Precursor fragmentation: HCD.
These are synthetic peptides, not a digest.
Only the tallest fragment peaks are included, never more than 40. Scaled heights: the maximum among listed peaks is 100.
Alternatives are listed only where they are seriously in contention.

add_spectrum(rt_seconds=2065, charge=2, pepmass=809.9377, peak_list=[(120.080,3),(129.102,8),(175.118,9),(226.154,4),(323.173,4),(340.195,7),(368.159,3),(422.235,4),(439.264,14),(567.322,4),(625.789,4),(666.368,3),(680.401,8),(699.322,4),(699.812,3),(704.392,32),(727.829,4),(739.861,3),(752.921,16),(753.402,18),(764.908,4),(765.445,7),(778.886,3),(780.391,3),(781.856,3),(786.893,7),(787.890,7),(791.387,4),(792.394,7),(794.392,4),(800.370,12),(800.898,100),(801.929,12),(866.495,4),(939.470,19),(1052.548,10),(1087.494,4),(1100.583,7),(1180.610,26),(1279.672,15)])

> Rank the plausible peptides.
NPKVQLWSTYQVR
Match probability: 0.99

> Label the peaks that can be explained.
175.118 = y1 | 666.368 = y5 | 753.402 = y6 | 939.470 = y7 | 1052.548 = y8 | 1180.610 = y9 | 1279.672 = y10 | 704.392 = y11 2+ | 752.921 = y12 2+ | 340.195 = b3 | 439.264 = b4 | 567.322 = b5 | 680.401 = b6 | 866.495 = b7 | 323.173 = b3-NH3 | 422.235 = b4-NH3 | 226.154 = internal PK

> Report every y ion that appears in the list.
y1, y5, y6, y7, y8, y9, y10, y11 and y12.

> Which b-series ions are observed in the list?
b3, b4, b5, b6 and b7.

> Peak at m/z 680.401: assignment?
At m/z 680.401: b6, corresponding to the first 6 residues (NPKVQL), charge 1+.